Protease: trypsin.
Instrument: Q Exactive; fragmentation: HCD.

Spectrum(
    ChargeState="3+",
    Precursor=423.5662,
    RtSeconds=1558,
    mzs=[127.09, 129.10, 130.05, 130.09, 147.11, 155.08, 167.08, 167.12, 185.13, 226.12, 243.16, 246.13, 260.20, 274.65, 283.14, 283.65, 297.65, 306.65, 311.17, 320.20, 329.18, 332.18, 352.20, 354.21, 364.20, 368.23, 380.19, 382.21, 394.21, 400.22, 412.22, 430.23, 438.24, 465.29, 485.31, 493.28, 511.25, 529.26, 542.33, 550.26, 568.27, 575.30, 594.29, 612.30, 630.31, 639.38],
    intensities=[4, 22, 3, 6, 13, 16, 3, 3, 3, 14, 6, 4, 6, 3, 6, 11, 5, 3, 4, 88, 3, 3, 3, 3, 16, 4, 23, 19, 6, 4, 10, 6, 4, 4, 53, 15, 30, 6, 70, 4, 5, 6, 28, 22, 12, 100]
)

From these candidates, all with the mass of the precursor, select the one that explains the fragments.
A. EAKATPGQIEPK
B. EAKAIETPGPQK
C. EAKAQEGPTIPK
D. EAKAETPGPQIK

Choice D (EAKAETPGPQIK).

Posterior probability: 99%
Annotated peaks: 127.09 (internal PG-CO); 129.10 (y1-H2O); 130.09 (y1-NH3); 147.11 (y1); 155.08 (internal PG); 226.12 (internal PQ); 243.16 (y4++); 260.20 (y2); 283.14 (internal GPQ); 306.65 (b6-H2O++); 311.17 (b3-H2O); 320.20 (y6++); 329.18 (b3); 380.19 (internal PGPQ); 382.21 (b4-H2O); 400.22 (b4); 430.23 (internal KAET); 485.31 (y4); 493.28 (internal PGPQI); 511.25 (b5-H2O); 529.26 (b5); 542.33 (y5); 612.30 (b6-H2O); 630.31 (b6); 639.38 (y6)